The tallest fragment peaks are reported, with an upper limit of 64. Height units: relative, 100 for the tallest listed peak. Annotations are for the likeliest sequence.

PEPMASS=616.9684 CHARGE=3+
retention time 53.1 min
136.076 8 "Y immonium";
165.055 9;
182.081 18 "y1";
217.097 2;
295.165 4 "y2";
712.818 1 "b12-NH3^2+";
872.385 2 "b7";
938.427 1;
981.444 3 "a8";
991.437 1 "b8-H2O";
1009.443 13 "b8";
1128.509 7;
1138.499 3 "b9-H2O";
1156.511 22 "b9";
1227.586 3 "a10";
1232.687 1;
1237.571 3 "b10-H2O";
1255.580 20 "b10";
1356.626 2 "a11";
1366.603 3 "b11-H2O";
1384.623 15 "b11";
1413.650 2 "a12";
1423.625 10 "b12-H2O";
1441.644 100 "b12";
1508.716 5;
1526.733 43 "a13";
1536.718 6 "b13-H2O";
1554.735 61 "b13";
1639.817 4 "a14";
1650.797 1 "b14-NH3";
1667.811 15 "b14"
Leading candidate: ESQRQENHFVEGLLY (99%)
Modifications: none | Formula: C81H121N23O27 | Theoretical neutral mass: 1847.8802 Da | Explained intensity: 94% | Backbone bonds with an ion: 8 of 14 | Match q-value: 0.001 | From protein: Delta(24)-sterol reductase (DHCR24, Q15392) | Residues: 258-272 | Protein's organism: Homo sapiens | Measured neutral mass: 1847.883 Da

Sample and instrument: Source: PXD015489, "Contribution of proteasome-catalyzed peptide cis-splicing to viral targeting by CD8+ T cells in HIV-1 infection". The material is from Homo sapiens. Sample details: strain: C8166; material: T cell line cells; treatment: uninfected; extract: HLA class I-bound peptides (W6/32 immunoprecipitation). The peptides were analyzed without enzymatic digestion. Acquired on Orbitrap Fusion Lumos.